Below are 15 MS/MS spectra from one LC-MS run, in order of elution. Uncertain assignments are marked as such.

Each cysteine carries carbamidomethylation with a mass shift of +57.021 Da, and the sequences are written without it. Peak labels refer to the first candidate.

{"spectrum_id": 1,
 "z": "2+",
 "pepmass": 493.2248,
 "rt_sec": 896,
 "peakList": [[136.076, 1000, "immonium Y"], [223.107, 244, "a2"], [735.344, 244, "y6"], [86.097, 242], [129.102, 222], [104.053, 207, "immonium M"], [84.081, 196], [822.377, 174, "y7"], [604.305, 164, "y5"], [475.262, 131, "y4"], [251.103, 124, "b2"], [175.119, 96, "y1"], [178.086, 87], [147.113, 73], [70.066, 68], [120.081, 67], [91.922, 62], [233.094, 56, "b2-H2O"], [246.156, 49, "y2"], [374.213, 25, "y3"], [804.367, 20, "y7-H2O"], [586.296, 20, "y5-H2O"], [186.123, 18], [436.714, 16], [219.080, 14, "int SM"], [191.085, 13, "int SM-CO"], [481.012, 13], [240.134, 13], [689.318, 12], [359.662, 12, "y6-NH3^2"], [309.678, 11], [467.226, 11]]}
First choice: YSMETQAR - very high, 99%
Theoretical neutral mass: 984.4335 Da
Observed mass: 984.435 Da

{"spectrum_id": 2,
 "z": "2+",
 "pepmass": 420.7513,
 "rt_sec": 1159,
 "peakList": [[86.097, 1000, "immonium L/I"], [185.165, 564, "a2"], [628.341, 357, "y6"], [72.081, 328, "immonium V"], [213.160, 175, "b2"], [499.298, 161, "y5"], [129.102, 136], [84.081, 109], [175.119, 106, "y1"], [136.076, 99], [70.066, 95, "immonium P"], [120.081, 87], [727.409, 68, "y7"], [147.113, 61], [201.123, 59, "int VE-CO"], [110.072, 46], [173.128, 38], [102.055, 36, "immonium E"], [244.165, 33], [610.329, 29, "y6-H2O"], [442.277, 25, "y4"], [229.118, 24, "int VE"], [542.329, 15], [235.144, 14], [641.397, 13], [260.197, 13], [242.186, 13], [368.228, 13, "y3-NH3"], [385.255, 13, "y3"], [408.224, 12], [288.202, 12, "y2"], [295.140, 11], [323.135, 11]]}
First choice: IVEGGPLR - very high, 98%
Theoretical neutral mass: 839.4865 Da
Observed mass: 839.488 Da

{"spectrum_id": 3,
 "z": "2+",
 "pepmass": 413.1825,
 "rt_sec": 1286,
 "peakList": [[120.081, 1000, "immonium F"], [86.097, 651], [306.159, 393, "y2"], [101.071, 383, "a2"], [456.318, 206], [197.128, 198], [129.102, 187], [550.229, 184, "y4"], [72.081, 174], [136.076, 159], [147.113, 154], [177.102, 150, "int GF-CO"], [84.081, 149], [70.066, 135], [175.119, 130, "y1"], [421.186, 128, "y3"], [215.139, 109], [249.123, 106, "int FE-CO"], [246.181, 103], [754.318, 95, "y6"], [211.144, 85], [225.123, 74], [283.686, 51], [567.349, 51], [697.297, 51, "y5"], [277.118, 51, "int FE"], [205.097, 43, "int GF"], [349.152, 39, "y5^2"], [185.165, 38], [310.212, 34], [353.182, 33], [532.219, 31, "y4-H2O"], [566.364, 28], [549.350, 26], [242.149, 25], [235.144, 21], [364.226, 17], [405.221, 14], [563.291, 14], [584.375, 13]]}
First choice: AGFEDMR - high, 95%
Theoretical neutral mass: 824.3487 Da
Observed mass: 824.350 Da

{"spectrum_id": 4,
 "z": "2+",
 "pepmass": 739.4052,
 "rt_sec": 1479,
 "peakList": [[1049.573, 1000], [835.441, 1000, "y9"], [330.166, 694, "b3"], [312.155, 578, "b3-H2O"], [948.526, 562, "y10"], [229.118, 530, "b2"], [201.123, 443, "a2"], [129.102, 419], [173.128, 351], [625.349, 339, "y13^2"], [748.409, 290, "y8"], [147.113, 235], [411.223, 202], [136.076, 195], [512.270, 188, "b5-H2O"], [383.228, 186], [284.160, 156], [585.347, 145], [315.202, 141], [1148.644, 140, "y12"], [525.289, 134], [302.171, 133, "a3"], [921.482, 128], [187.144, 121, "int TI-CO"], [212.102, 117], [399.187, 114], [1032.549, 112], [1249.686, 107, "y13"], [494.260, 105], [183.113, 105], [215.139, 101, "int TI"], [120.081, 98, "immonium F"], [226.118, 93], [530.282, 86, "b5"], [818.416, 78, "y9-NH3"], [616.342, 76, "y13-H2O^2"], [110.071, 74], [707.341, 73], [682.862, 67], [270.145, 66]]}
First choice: EVTISLSGLGAFAGR - high, 90%
Theoretical neutral mass: 1476.7936 Da
Source protein: Ig-like domain-containing protein (A0A8C2SJP3)
Protein's organism: Capra hircus
Observed mass: 1476.796 Da

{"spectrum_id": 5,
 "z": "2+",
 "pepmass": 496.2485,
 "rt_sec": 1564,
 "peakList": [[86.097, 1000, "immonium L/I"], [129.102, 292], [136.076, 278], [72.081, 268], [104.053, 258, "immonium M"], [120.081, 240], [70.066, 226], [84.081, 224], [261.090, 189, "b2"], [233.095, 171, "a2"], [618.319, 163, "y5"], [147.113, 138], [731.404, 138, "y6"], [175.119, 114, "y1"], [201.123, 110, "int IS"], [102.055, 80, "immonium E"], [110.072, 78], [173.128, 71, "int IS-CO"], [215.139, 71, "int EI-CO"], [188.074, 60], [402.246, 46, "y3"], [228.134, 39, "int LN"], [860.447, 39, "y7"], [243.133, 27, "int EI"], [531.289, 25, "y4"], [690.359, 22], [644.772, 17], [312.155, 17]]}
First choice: MEISELNR - high, 95%
Theoretical neutral mass: 990.4804 Da
Observed mass: 990.482 Da

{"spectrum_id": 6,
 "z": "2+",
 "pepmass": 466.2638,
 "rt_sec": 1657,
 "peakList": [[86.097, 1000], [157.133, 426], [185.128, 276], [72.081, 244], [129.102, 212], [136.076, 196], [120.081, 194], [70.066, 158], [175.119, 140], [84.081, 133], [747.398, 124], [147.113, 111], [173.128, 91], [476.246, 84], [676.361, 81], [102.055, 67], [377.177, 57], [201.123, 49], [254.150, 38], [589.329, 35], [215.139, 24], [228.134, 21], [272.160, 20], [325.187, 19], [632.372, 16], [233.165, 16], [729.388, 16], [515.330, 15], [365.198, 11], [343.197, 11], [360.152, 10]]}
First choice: not identified
Observed mass: 930.513 Da

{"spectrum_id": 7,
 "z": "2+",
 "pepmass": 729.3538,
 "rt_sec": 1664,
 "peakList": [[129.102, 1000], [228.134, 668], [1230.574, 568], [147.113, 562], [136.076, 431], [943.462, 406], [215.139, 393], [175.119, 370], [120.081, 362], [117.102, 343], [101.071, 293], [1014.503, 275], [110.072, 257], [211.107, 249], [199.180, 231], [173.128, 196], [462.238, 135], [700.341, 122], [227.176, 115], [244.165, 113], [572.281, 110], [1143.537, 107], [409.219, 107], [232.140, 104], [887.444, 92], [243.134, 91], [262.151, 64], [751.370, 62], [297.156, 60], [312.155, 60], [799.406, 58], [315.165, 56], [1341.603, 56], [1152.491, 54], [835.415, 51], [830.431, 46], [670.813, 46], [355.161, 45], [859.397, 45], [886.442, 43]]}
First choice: unidentified
Observed mass: 1456.693 Da

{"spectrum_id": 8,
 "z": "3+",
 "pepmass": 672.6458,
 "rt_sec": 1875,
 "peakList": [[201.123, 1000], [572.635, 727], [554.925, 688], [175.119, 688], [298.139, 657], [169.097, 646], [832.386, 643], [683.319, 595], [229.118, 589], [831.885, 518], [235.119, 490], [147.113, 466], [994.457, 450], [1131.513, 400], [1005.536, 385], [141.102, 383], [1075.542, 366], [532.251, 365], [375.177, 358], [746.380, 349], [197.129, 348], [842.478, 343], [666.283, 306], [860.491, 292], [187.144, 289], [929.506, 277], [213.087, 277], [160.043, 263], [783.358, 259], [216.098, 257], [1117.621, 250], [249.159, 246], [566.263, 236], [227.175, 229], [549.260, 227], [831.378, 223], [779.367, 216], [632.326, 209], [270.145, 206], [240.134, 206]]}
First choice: unidentified
Observed mass: 2014.916 Da

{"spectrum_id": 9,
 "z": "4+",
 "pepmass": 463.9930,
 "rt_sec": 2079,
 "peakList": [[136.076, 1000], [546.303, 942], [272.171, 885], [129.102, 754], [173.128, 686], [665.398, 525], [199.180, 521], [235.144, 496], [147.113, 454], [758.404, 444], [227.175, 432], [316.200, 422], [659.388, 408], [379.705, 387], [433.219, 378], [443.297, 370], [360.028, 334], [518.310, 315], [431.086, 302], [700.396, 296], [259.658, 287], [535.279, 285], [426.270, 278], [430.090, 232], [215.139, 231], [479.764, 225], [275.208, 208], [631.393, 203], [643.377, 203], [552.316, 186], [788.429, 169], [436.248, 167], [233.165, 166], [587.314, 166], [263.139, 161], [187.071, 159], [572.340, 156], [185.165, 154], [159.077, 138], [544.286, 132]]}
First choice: no confident match
Observed mass: 1851.943 Da

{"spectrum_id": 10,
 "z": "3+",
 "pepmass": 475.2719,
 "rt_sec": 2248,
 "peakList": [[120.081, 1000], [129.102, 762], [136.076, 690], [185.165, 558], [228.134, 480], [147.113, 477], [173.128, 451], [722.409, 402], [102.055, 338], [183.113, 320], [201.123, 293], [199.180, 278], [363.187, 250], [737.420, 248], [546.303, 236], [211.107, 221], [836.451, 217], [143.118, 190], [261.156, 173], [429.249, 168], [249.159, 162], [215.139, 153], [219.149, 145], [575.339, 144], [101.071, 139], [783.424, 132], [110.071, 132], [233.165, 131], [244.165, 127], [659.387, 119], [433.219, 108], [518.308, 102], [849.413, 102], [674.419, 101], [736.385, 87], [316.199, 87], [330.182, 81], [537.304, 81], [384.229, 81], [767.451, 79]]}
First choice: no confident match
Observed mass: 1422.794 Da

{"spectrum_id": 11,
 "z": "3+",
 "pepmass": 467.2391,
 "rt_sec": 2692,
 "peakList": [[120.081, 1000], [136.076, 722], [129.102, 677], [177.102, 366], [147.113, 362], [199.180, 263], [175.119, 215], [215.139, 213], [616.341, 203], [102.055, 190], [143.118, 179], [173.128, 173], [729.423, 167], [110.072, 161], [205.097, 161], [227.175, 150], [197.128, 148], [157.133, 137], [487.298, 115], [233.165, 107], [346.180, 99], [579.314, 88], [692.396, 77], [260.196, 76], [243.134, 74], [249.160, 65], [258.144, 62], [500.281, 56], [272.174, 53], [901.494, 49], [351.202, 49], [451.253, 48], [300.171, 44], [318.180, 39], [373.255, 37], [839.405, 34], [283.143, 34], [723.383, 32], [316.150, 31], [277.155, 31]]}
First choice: unknown
Observed mass: 1398.695 Da

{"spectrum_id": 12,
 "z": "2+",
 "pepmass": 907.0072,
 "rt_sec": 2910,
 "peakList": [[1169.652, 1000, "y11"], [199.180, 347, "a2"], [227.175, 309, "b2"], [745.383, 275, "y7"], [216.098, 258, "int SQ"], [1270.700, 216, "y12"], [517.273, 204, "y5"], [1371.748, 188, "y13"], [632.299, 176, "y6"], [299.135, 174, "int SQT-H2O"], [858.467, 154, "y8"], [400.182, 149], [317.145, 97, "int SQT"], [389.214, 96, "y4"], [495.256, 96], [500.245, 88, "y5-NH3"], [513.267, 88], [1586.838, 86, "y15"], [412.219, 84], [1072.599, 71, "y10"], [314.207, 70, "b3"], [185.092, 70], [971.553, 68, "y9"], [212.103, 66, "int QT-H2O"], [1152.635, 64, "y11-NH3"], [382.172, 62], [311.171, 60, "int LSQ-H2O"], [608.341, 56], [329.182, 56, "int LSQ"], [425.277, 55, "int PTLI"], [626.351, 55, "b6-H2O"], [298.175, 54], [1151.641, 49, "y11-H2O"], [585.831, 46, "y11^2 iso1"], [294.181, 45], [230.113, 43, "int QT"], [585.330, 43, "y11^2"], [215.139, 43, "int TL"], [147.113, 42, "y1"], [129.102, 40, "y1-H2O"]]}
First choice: ILSQTTPTLILDQGNAK - very high, 99%
Theoretical neutral mass: 1811.9993 Da
Observed mass: 1812.000 Da

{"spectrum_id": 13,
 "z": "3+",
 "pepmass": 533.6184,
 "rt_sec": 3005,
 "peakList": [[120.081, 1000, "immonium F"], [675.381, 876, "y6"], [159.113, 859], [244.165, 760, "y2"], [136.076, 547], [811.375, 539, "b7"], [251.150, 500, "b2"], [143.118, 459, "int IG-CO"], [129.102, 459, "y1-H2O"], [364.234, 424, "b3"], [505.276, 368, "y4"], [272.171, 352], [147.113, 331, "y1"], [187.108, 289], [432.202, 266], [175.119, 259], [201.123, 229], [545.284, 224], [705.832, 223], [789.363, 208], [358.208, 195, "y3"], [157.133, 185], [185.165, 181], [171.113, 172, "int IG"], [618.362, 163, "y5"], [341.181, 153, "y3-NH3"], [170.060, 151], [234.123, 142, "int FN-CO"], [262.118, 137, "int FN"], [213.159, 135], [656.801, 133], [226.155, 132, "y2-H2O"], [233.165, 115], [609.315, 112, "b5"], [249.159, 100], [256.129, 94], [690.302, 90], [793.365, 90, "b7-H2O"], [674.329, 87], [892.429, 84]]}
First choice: IHLMNSDIGLFNPK - very high, 99%
Theoretical neutral mass: 1597.8286 Da
Observed mass: 1597.833 Da

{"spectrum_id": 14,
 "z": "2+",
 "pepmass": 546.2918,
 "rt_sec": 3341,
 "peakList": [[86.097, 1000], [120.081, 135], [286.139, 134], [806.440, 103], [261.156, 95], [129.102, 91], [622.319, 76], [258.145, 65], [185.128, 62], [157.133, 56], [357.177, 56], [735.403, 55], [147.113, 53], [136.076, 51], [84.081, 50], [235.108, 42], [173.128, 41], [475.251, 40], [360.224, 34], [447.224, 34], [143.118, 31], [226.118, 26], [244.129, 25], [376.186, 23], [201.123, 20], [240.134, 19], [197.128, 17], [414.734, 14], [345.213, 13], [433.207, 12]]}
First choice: unknown
Observed mass: 1090.569 Da

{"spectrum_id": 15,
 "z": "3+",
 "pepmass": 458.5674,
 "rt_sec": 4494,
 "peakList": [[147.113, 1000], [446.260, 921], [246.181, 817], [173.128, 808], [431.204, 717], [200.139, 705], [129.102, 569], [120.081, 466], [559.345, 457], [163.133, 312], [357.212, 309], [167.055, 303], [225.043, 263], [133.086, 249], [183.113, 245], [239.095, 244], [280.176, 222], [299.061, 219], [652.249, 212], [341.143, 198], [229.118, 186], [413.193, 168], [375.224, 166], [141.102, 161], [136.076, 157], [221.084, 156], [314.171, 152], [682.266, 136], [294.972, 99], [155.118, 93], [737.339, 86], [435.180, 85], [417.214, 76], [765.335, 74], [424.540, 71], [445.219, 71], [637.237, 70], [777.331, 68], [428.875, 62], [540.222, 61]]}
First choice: unidentified
Observed mass: 1372.680 Da

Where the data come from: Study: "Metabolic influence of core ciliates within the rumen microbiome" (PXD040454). Derived from Capra hircus. Sample conditions: material: rumen fluid. The protein sample was treated with trypsin for digestion. The experiment used Q Exactive HF as its mass spectrometer.